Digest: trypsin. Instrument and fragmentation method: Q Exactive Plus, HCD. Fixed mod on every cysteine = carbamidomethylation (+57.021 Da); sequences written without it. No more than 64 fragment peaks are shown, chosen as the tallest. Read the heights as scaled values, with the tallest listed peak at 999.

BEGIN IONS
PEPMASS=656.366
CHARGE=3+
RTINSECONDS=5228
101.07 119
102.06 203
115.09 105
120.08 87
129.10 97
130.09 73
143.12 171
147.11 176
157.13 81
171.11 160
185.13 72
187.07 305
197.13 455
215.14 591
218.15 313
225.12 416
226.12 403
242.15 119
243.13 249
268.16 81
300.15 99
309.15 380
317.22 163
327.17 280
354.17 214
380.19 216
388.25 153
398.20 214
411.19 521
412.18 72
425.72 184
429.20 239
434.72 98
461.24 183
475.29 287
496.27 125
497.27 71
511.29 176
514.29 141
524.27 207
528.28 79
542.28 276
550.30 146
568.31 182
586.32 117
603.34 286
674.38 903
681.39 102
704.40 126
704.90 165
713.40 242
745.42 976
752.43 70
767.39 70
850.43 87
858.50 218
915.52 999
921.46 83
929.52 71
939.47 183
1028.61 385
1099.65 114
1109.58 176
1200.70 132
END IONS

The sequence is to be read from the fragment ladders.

The neutral mass of the precursor (m/z 656.366, 3+) is 1966.076 Da.

From the C-terminus, the y series, with water plus one proton (19.018) as its origin:
y1 147.11: +128.09 = K
y2 218.15: +71.04 = A
y3 317.22: +99.07 = V
y4 388.25: +71.03 = A
y5 475.29: +87.04 = S
y6 603.34: +128.05 = Q
y7 674.38: +71.04 = A
y8 745.42: +71.04 = A
y9 858.50: +113.08 = L/I
y10 915.52: +57.02 = G
y11 1028.61: +113.09 = L/I
y12 1099.65: +71.04 = A
y13 1200.70: +101.05 = T
MH+ minus the last y ion: 766.38 = residues left unassigned

Series: b; read from: N-terminus; start: a proton (1.007):
b2 243.13: +242.12 = a gap that could be E + L/I, or K + N
b 429.20: +186.07 = a gap that could be W, or A + D, or E + G
b 542.28: +113.08 = L/I
b 767.39: +225.11 = a gap that could be P + Q
b 939.47: +172.08 = a gap that could be A + T
b 1109.58: +170.11 = a gap that could be A + V, or G + L/I

The steps fix <242.12><186.07>L<225.11>TALGLAAQSAVAK, where a mass stands for residues that they leave open. I and L are not distinguished.

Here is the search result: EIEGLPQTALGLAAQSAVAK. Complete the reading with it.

- EI: calculated 242.127, observed 242.12
- EG: calculated 186.064, observed 186.07
- PQ: calculated 225.111, observed 225.11
Whole peptide: calculated 1966.074 Da, measured 1966.076.

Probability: 0.99
Assignments:
101.07 immonium Q
102.06 a1
129.10 y1-H2O
130.09 y1-NH3
143.12 internal GL-CO
147.11 y1
157.13 internal AL-CO
171.11 internal GL
185.13 internal AL
187.07 internal EG
215.14 a2
218.15 y2
225.12 b2-H2O
226.12 internal PQ
242.15 internal ALG
243.13 b2
268.16 internal GLP
300.15 internal IEG
309.15 internal PQT-H2O
317.22 y3
327.17 internal PQT
354.17 b3-H2O
388.25 y4
398.20 internal PQTA
411.19 b4-H2O
429.20 b4
475.29 y5
511.29 internal PQTAL
514.29 a5
524.27 b5-H2O
542.28 b5
568.31 internal PQTALG
586.32 y6-NH3
603.34 y6
674.38 y7
704.40 y15-H2O 2+
704.90 y15-NH3 2+
713.40 y15 2+
745.42 y8
767.39 b7
850.43 b8-H2O
858.50 y9
915.52 y10
921.46 b9-H2O
939.47 b9
1028.61 y11
1099.65 y12
1109.58 b11
1200.70 y13